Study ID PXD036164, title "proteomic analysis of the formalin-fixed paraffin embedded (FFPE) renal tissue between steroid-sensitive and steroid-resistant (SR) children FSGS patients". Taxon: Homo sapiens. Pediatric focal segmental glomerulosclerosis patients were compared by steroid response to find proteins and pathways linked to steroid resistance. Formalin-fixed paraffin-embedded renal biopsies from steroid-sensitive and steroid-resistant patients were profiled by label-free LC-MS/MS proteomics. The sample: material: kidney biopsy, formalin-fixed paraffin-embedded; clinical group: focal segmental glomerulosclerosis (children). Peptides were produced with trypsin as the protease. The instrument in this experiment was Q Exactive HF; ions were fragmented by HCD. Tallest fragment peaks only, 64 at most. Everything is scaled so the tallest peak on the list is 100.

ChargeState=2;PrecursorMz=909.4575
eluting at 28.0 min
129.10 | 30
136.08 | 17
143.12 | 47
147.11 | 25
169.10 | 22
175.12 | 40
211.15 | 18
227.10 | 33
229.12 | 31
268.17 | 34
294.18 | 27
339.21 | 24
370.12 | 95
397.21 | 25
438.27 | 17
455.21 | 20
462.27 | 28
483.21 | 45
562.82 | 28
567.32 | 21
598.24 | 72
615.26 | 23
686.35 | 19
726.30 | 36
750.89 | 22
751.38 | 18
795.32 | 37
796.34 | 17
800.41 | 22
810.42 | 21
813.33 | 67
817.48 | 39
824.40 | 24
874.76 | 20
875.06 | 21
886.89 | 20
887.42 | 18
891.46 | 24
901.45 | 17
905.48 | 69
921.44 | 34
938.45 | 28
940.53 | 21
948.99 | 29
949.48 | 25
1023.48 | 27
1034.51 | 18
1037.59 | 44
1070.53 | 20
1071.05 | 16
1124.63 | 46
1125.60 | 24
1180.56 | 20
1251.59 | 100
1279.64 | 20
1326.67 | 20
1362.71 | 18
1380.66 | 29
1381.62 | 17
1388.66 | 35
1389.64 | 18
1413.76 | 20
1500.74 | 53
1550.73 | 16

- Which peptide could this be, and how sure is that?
  (+57.02)-LPAVEPTDQAQYLC(+57.02)R - fairly high

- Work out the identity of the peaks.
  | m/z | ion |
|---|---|
| 136.08 | Imm-Y |
| 143.12 | a1 |
| 175.12 | y1 |
| 268.17 | b2 |
| 339.21 | b3 |
| 397.21 | int PAVE |
| 438.27 | b4 |
| 567.32 | b5 |
| 824.40 | y14++ |
| 921.44 | y7-NH3 |
| 938.45 | y7 |
| 1251.59 | y10 |
| 1550.73 | y13 |